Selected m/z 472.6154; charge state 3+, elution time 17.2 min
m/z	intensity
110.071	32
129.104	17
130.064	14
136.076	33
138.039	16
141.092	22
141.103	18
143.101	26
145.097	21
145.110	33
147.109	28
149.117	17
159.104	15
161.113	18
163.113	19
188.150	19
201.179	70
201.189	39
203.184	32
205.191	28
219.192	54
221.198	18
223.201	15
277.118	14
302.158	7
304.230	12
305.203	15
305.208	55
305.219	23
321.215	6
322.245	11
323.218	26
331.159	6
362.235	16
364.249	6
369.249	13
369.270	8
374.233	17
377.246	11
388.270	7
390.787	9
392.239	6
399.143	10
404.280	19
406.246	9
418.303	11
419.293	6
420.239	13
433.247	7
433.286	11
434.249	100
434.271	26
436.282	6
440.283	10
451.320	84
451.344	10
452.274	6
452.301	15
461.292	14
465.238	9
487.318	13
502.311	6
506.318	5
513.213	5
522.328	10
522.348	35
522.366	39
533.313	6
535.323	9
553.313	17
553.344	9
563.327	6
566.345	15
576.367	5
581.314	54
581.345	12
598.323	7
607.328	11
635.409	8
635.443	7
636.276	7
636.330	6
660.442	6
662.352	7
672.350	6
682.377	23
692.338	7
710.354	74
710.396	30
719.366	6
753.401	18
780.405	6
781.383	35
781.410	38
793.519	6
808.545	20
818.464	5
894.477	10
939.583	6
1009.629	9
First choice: (itraq8)-EFEALAK(itraq8) [0.50]; alternatively (itraq8)-EFEAIAK(itraq8) [0.50]
Leucine and isoleucine cannot be told apart here.
Ion assignments, taking the likeliest candidate:
305.208: intact tag
434.249: b(1)
451.320: y(1)
522.348: y(2)
553.313: a(2)
581.314: b(2)
635.443: y(3)
682.377: a(3)
692.338: b(3)-H2O
710.354: b(3)
753.401: a(4)
781.410: b(4)
894.477: b(5)

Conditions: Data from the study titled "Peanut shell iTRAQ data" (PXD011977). Organism of origin: Arachis hypogaea. Sample details: run type: fraction series; material: shell; extract: high-pH reversed-phase peptide fraction; itraq channels: mixed treatment conditions. Digested with trypsin. The data come from TripleTOF 5600.